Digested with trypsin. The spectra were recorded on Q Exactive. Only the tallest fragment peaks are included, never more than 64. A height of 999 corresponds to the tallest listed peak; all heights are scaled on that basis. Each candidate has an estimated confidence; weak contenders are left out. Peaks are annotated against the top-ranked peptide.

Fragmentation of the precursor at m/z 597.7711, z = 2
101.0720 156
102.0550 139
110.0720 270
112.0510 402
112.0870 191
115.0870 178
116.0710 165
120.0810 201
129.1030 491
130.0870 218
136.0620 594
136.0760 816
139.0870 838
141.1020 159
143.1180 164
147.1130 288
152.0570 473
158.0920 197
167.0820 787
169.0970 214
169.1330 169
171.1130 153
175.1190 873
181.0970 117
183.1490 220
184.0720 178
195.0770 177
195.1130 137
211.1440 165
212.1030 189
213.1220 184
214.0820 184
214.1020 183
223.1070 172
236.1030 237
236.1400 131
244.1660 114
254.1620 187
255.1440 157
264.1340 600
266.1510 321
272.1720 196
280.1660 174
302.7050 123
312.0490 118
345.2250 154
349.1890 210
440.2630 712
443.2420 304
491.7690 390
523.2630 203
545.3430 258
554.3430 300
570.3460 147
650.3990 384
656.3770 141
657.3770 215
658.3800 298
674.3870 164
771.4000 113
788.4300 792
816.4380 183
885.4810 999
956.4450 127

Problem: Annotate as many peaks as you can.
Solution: 112.0870 imm. R-NH3 | 158.0920 y1-NH3+ | 175.1190 y1+ | 183.1490 a2+ | 211.1440 b2+ | 254.1620 y2-H2O+ | 255.1440 y2-NH3+ | 272.1720 y2+ | 280.1660 b3-H3PO4+ | 440.2630 y4+ | 650.3990 y6+

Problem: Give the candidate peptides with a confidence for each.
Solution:
1. LPS[Phospho]S[Phospho]PLPAPR [near certain, 99%]

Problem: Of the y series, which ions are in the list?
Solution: y1, y2, y4 and y6.

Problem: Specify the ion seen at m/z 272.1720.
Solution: The peak at m/z 272.1720 belongs to y2+, i.e. the last 2 residues (PR), charge 1+.

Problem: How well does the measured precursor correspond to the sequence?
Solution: By calculation the m/z is 597.7696, which means an error of +2.5 ppm.

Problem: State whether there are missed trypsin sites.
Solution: There are none.